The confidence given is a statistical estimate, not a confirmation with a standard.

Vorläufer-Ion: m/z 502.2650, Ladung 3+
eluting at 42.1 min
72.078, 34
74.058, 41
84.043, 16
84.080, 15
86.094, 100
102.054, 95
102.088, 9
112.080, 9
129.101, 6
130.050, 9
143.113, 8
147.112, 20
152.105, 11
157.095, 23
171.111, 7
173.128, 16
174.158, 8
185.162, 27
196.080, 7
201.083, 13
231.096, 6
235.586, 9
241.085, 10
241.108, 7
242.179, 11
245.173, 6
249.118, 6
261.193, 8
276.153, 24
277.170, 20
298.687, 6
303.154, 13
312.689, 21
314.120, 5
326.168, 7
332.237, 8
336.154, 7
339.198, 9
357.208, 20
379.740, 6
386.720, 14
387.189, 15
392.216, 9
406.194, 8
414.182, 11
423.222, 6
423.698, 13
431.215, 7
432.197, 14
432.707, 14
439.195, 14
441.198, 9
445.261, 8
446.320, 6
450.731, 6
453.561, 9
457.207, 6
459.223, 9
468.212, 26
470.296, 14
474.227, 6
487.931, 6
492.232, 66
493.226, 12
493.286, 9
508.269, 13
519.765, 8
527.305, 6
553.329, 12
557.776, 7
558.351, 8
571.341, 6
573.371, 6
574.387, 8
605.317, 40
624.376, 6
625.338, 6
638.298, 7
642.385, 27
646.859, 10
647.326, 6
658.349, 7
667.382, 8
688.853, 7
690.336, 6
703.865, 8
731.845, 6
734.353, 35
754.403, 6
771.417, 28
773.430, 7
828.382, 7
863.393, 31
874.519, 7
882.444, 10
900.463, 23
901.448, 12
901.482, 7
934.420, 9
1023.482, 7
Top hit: KLDLTAEELSEEK
Certainty: 99%
Alternatives: none in contention
Monoisotopic mass: 1503.7668 Da | Mass error: +4.2 ppm | Intensity explained: 52% | Bonds covered: 10 of 12 | Residues the ladder does not order: L2-D3, S10-E11
What each peak is: y1 = 147.112, y2 = 276.153, y4 = 492.232, y5 = 605.317, y5++ = 303.154, y6 = 734.353, y7 = 863.393, y7++ = 432.197, y8 = 934.420, y12++ = 688.853, b3 = 357.208, b4 = 470.296, b5 = 571.341, b6 = 642.385, b7 = 771.417, b8 = 900.463, b8++ = 450.731, y1-H2O = 129.101, y3-H2O = 387.189, y4-H2O = 474.227, y7-NH3++ = 423.698, b3-H2O = 339.198, b5-H2O = 553.329, b5-H2O++ = 277.170, b6-H2O = 624.376, b6-H2O++ = 312.689, b7-NH3 = 754.403, b8-H2O = 882.444, Imm-E-H2O = 84.043, Imm-K-NH3 = 84.080, Imm-L/I = 86.094, Imm-E = 102.054

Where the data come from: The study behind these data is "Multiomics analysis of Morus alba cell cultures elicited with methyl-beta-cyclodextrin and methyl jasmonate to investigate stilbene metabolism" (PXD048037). Sample: Morus alba. Experimental condition: material: suspension culture cells; extract: total protein, phenol extraction, tryptic digest. The peptides result from digestion with trypsin. The spectra come from 6550 iFunnel Q-TOF LC/MS, and fragmentation was by CID.